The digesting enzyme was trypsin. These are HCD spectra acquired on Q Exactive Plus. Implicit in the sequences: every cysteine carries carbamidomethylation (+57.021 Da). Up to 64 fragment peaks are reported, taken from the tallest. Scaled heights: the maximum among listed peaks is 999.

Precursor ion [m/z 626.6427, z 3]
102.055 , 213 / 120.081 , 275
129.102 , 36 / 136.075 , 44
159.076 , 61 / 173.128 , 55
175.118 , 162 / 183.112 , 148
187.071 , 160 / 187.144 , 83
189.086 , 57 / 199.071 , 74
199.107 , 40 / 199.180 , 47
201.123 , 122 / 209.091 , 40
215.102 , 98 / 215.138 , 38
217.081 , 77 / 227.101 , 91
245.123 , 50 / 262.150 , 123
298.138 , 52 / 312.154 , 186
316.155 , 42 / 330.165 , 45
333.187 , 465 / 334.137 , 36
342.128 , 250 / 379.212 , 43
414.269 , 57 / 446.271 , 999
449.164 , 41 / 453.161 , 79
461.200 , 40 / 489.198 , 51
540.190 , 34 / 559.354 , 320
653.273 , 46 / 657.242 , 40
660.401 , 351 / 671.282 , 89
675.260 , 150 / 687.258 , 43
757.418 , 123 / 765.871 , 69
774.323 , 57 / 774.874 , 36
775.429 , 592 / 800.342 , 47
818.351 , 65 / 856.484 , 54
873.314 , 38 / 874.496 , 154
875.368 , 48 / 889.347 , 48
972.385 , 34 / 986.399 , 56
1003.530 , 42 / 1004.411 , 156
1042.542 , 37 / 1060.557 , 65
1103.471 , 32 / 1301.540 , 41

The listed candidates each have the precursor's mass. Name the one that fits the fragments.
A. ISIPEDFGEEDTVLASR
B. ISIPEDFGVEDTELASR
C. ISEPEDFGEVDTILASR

(C)
Counting the matched b and y ions gives 5 for A, 5 for B and 18 for C.

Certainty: almost certain
Annotation:
446.271: y4+
775.429: y7+
333.187: y3+
660.401: y6+
559.354: y5+
120.081: Imm-F
342.128: internal-PED
102.055: Imm-E
312.154: b3-H2O+
175.118: y1+
187.071: internal-GE
1004.411: b9+
874.496: y8+
675.260: internal-PEDFGE
183.112: b2-H2O+
262.150: y2+
757.418: y7-H2O+
201.123: b2+
215.102: internal-VD
227.101: internal-EP
671.282: b6+
187.144: internal-TI-CO
217.081: internal-SE
199.071: internal-SE-H2O
765.871: y14-H2O++
818.351: b7+
1060.557: y10+
159.076: internal-AS
189.086: internal-SE-CO
986.399: b9-H2O+
173.128: a2+
856.484: y8-H2O+
489.198: internal-PEDF
245.123: y2-NH3+
875.368: b8+
800.342: b7-H2O+
653.273: b6-H2O+
330.165: b3+
379.212: y7-H2O++
316.155: y3-NH3+
1003.530: y9+
449.164: internal-EDFG
1301.540: b12-H2O+
199.107: internal-EP-CO
209.091: internal-EP-H2O
215.138: internal-TI
1042.542: y10-H2O+
334.137: internal-FGE
774.874: y14++
1103.471: b10+